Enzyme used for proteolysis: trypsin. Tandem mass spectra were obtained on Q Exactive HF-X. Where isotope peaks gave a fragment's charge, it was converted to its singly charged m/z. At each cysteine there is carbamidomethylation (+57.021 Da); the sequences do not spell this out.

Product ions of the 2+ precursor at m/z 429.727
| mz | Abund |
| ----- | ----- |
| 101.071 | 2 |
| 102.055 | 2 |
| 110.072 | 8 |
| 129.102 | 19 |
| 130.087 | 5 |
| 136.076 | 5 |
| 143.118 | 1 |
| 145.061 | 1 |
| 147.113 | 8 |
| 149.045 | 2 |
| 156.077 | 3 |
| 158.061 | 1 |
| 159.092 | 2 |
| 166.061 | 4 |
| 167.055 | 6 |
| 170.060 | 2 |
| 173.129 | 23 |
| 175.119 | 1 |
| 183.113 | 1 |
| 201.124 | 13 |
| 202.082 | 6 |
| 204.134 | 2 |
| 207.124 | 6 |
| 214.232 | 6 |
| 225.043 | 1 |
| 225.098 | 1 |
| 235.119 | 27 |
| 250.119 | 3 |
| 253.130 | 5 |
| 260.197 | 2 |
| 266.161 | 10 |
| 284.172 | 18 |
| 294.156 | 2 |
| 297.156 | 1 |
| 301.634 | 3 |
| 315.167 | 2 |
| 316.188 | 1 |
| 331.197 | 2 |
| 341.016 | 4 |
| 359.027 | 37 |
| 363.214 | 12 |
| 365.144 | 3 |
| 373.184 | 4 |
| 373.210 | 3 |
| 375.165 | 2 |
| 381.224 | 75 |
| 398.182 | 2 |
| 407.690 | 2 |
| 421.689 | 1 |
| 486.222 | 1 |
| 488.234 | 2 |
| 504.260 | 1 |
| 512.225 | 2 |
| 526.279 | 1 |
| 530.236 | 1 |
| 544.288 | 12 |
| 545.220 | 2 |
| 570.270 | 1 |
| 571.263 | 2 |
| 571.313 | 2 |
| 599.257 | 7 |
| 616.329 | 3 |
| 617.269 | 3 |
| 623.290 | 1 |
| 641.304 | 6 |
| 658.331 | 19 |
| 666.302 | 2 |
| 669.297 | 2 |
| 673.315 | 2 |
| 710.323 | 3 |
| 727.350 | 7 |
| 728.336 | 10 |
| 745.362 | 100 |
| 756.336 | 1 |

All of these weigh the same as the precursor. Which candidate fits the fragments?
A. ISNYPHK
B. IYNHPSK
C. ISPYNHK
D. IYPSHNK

Selected: A, ISNYPHK. Matched b and y fragment ions: 9 for A, 4 for B, 6 for C and 3 for D.

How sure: near certain, 99%
Annotated peaks: 147.113 y1, 284.172 y2, 381.224 y3, 544.288 y4, 658.331 y5, 745.362 y6, 373.184 y6 2+, 201.124 b2, 315.167 b3, 129.102 y1-H2O, 130.087 y1-NH3, 266.161 y2-H2O, 363.214 y3-H2O, 526.279 y4-H2O, 641.304 y5-NH3, 727.350 y6-H2O, 728.336 y6-NH3, 183.113 b2-H2O, 297.156 b3-H2O, 173.129 a2, 202.082 internal-SN, 207.124 internal-PH-CO, 235.119 internal-PH, 365.144 internal-SNY, 375.165 internal-NYP, 398.182 internal-YPH, 512.225 internal-NYPH, 110.072 H immonium, 136.076 Y immonium